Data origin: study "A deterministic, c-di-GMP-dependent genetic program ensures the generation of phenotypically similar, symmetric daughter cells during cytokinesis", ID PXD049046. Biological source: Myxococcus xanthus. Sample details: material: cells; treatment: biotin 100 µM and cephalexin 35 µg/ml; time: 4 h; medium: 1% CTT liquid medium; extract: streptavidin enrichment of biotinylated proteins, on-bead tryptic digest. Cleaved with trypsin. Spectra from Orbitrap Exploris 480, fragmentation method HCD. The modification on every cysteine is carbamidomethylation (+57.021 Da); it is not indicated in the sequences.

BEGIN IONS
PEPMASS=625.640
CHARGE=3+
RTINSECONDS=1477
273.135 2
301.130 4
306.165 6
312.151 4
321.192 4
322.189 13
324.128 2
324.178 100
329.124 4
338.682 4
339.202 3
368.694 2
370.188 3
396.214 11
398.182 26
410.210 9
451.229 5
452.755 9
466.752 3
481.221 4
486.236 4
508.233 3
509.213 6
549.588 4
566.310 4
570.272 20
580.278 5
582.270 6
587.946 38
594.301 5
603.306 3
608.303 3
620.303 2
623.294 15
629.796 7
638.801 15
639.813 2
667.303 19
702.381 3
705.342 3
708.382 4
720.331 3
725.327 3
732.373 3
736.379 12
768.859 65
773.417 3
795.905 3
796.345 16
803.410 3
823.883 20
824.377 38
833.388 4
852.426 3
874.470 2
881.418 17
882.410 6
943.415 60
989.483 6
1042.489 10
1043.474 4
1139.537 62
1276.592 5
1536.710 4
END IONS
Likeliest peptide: LPQPYHPVFESEEFR (0.99)
PTMs: none; Molecular formula: C88H123N21O25; Matched intensity: 68%; Backbone bonds with an ion: 12 of 14; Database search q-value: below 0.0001; From protein: DUF3341 domain-containing protein (BHS09_30425, A0A4Y6D2V2); Residues: 125-139; Observed mass: 1873.898 Da
Fragment ions: 273.135 is internal YH-CO; 301.130 is internal YH; 321.192 is b3-H2O; 322.189 is y2; 339.202 is b3; 368.694 is b6 2+; 398.182 is internal PYH; 451.229 is y3; 466.752 is b8 2+; 486.236 is internal PQPY; 570.272 is y9 2+; 580.278 is y4; 587.946 is y14 3+; 594.301 is internal PYHPV; 623.294 is internal PQPYH; 629.796 is y10-H2O 2+; 638.801 is y10 2+; 639.813 is b11-NH3 2+; 667.303 is y5; 708.382 is a6; 720.331 is y11 2+; 736.379 is b6; 768.859 is y12 2+; 796.345 is y6; 823.883 is y13-H2O 2+; 824.377 is y13-NH3 2+; 881.418 is y14 2+; 943.415 is y7; 1042.489 is y8; 1139.537 is y9; 1276.592 is y10; 1536.710 is y12
Likely co-fragmented peptide: DFDTAVDALER, charge 2, m/z 626.30; its peaks: 603.306 is y5; 702.381 is y6; 773.417 is y7; 989.483 is y9